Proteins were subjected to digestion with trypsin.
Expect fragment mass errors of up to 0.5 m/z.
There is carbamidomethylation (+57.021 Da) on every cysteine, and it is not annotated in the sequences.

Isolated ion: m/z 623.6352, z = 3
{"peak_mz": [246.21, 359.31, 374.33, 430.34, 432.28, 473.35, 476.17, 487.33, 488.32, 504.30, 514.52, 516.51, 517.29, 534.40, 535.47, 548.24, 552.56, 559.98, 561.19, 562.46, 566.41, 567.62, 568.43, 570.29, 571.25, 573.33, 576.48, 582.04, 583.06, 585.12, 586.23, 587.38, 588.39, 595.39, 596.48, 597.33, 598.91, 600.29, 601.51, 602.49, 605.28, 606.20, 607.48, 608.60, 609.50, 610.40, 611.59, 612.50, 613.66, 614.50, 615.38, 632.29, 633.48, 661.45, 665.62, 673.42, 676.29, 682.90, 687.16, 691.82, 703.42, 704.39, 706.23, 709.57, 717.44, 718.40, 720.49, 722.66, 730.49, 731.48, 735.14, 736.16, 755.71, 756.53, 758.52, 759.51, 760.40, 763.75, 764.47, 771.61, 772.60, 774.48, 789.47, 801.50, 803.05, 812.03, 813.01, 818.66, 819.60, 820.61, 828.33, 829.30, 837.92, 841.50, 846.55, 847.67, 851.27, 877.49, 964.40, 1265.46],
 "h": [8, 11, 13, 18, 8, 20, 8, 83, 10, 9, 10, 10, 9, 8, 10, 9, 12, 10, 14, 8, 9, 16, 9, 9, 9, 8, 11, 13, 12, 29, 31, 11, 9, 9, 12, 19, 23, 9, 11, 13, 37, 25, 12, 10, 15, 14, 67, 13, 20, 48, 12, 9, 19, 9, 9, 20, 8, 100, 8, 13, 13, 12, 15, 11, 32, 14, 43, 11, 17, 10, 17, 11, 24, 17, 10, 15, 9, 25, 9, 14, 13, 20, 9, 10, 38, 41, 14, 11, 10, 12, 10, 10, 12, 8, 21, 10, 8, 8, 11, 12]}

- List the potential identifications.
  DMGPETVAYMTSVGAIAR [99%]

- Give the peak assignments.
  246.21: y2 | 359.31: y3 | 430.34: y4 | 487.33: y5 | 488.32: y5 isotope | 548.24: b10^2 | 570.29: y11^2 | 586.23: y6 | 587.38: y6 isotope | 598.91: b11^2 | 673.42: y7 | 682.90: b13-H2O^2 | 691.82: b13^2 | 720.49: b14^2 | 735.14: y14^2 | 774.48: y8 | 812.03: y16^2 | 877.49: y17^2 | 964.40: b9

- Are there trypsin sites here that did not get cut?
  No, none.

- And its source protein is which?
  BtpA family membrane complex biogenesis protein (A0A8W8JV69), residues 38 to 55.

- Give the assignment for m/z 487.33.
  The peak at m/z 487.33 belongs to y5, i.e. the last 5 residues (GAIAR), charge 1+.